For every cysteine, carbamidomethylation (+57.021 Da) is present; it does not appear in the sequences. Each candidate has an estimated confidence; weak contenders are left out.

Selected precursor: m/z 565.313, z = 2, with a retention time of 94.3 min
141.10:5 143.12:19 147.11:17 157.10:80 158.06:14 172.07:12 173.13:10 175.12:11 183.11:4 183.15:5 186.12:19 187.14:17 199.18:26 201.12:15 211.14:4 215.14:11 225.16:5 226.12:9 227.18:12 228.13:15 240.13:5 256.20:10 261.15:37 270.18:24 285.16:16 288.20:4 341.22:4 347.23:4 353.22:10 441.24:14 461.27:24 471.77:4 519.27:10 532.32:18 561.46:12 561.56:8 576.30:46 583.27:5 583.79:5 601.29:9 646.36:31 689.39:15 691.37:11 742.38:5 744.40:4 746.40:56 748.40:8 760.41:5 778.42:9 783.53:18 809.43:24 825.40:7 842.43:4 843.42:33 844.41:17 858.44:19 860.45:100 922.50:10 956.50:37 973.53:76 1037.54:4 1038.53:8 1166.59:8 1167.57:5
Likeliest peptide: [Carbamyl]-ILNGIDSINK
Estimated confidence: 99%
Modified residues: carbamylation on the N-terminus
Molecular formula: C48H84N14O17
Share of listed intensity explained: 58%
Bond coverage: 8 of 9
Protein match: Structural maintenance of chromosomes protein 3 (SMC3, Q9UQE7)
Neutral mass: 1128.611 Da
Interpreted peaks:
147.11: y1
157.10: b1
172.07: internal NG
173.13: internal SI-CO
183.11: internal SI-H2O
201.12: internal SI
228.13: internal LN
261.15: y2
270.18: b2
285.16: internal LNG
441.24: b4
461.27: y4
576.30: y5
689.39: y6
746.40: y7
842.43: y8-H2O
843.42: y8-NH3
860.45: y8
956.50: y9-NH3
973.53: y9

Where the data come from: The sample was taken from Homo sapiens. Experimental condition: strain: NB4; material: cells; medium: RPMI-1640; method: label-free nanoLC-MS/MS, Q Exactive, Top10 HCD. Fragmented by HCD.